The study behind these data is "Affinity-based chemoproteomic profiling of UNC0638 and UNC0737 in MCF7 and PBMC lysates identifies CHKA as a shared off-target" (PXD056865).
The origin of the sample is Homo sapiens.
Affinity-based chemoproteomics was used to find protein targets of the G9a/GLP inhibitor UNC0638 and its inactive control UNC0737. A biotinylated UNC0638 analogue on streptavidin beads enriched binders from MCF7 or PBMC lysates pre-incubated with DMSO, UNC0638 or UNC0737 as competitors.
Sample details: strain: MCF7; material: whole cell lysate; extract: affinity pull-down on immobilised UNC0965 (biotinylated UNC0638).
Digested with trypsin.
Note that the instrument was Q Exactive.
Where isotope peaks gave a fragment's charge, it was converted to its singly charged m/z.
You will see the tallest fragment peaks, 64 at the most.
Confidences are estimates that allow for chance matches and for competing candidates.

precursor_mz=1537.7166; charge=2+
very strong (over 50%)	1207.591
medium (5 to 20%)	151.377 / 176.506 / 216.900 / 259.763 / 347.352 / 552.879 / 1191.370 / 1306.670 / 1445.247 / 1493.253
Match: [+42.0106]-ASASSGPSSSVGFSSFDPAVPSC[+57.0215]TLSSASGIK (60%)
Neutral mass: 3073.419 Da
Interpreted peaks: 1207.591 y12; 1306.670 y13